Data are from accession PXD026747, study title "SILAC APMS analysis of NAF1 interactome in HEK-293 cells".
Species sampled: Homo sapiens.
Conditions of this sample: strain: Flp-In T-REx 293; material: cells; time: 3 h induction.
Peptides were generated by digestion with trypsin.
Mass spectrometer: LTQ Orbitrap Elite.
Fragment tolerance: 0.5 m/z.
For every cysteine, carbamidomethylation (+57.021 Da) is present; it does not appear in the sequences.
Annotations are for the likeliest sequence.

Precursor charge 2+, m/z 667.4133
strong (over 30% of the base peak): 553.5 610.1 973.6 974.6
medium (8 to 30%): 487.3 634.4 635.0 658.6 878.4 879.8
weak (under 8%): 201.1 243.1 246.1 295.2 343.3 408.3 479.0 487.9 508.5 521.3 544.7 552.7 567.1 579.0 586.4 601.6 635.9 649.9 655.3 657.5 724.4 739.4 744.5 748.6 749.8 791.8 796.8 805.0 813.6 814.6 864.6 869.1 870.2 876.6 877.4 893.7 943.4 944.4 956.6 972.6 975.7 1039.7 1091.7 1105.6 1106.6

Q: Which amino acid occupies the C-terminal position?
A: Arginine (R).

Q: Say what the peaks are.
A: 295.2 y2, 408.3 y3, 521.3 y4, 634.4 y5, 748.6 y6, 876.6 y7, 973.6 y8, 487.3 y8(2+), 553.5 y9(2+), 610.1 y10(2+), 586.4 b5, 1039.7 b9, 956.6 y8-NH3, 343.3 b3-H2O, 658.6 precursor-H2O(2+), 974.6 y8+i

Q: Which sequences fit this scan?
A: DLK(+4.03)PQNLLINR(+6.02) (99%)

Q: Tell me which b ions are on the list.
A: b5 and b9.

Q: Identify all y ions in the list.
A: y2, y3, y4, y5, y6, y7, y8, y9 and y10.

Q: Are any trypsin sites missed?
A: None.